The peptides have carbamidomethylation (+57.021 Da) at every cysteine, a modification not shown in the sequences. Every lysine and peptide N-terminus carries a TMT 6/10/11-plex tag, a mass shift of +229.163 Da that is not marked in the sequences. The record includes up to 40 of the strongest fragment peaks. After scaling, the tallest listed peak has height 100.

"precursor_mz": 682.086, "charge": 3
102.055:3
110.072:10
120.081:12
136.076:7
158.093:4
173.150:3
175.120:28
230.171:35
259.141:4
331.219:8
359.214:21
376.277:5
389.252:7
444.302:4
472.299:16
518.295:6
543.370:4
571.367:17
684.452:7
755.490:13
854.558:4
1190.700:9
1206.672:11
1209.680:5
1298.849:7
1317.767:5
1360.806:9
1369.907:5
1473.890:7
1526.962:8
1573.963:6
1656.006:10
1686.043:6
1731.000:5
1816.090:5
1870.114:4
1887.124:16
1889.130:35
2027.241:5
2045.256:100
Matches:
- ELVLAVSKVEELTR (very strong, 99%)
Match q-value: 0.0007
Protein match: Apoptosis-stimulating of p53 protein 2 (TP53BP2, Q13625)
Residues: 227-240
Species: Homo sapiens
Precursor neutral mass: 2043.236 Da
Order not shown by the fragments: S7-K8, V9-E10, L12-T13
Annotation:
102.055:3 immonium E
110.072:10 unknown
120.081:12 unknown
136.076:7 unknown
158.093:4 y1-NH3
173.150:3 unknown
175.120:28 y1
230.171:35 intact tag
259.141:4 y2-NH3
331.219:8 a1
359.214:21 b1
376.277:5 unknown
389.252:7 y3
444.302:4 a2
472.299:16 b2
518.295:6 y4
543.370:4 a3
571.367:17 b3
684.452:7 b4
755.490:13 b5
854.558:4 b6
1190.700:9 y8
1206.672:11 unknown
1209.680:5 unknown
1298.849:7 b8
1317.767:5 unknown
1360.806:9 y10
1369.907:5 unknown
1473.890:7 y11
1526.962:8 b10
1573.963:6 unknown
1656.006:10 b11
1686.043:6 y13
1731.000:5 unknown
1816.090:5 unknown
1870.114:4 unknown
1887.124:16 unknown
1889.130:35 unknown
2027.241:5 unknown
2045.256:100 unknown

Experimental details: Source species: Homo sapiens. Recorded for this sample: strain: iPSC line with NKX2-1 GFP and SFTPC tdTomato reporters; material: iPSC-derived alveolar epithelial type 2 cells; genotype: doxycycline-inducible KRAS G12D in AAVS1; extract: whole proteome; tmt mix: doxycycline vs vehicle. Proteolysis: trypsin. The instrument in this experiment was Q Exactive HF-X. The peak lists were processed by MaxQuant, which moves fragments of known charge to their 1+ m/z.